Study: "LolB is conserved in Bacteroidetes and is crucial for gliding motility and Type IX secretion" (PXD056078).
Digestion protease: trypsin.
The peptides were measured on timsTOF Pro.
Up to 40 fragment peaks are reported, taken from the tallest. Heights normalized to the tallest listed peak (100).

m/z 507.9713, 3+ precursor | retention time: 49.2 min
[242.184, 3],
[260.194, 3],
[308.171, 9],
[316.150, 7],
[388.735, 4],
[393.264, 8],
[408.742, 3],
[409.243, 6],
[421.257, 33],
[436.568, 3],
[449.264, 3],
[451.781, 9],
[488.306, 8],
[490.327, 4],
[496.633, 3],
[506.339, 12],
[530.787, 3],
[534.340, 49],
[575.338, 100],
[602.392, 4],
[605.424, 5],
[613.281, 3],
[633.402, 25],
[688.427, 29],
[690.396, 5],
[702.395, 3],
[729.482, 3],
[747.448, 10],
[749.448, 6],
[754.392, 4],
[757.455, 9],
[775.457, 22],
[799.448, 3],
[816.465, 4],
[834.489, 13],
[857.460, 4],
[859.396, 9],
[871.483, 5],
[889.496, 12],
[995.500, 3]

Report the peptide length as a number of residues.
14 residues.

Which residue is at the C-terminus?
Lysine (K).

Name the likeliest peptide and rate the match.
AVHLIVNSLSDLLK, very strong, 99%

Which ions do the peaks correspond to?
mz,ion
242.184,y2-H2O
260.194,y2
308.171,b3
316.150,int. LSD
408.742,b8-H2O^2
421.257,b4
488.306,y4
534.340,b5
575.338,y5
633.402,b6
688.427,y6
747.448,b7
757.455,y7-H2O
775.457,y7
816.465,b8-H2O
834.489,b8
871.483,y8-H2O
889.496,y8

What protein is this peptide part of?
Starvation-inducible DNA-binding protein (SAMN05444388_102322, A0A1M5J1B0), residues 103 to 116.

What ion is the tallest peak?
m/z 575.338 is assigned as y5, that is, the last 5 residues (SDLLK), charge 1+.

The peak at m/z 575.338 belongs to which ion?
m/z 575.338 is y5: the last 5 residues (SDLLK), charge 1+.

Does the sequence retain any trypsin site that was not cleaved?
Missed sites: 0.